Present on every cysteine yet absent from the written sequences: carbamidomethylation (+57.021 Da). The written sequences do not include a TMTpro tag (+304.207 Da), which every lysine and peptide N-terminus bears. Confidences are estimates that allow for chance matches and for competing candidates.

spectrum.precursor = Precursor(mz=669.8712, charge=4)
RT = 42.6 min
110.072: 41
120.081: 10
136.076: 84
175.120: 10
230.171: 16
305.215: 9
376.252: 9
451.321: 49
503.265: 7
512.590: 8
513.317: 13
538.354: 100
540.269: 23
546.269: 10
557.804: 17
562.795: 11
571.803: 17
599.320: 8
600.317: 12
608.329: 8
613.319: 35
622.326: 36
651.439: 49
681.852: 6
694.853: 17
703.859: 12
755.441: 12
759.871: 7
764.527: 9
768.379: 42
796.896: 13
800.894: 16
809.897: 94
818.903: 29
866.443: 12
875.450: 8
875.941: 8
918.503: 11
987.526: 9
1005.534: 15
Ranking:
#1 AHLEYSHTYETLYILSK	99%
Modified residues: only the fixed ones | Precursor mass error: +3.8 ppm | Intensity explained: 83% | Cleavages seen: 15 of 16 | Source protein: F-box only protein 41 (Fbxo41, Q6NS60) | Precursor neutral mass: 2675.456 Da | Stretches of unproven order: L3-E4
Peak assignments:
110.072	imm. H
136.076	imm. Y
305.215	tag ion
376.252	b1
451.321	y1
503.265	b6²⁺
512.590	b10³⁺
513.317	b2
538.354	y2
546.269	b11³⁺
562.795	b7-H2O²⁺
571.803	b7²⁺
613.319	b8-H2O²⁺
622.326	b8²⁺
651.439	y3
694.853	b9-H2O²⁺
703.859	b9²⁺
755.441	b4
764.527	y4
768.379	b10²⁺
809.897	b11-H2O²⁺
818.903	b11²⁺
866.443	b12-H2O²⁺
875.450	b12²⁺
918.503	b5
987.526	b6-H2O
1005.534	b6

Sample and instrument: The analysed material came from Mus musculus. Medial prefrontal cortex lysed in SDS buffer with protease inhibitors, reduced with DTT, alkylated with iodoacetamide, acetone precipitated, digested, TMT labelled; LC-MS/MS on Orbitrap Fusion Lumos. Sample conditions: material: medial prefrontal cortex. Proteins were subjected to digestion with trypsin. Instrument used: Orbitrap Fusion Lumos.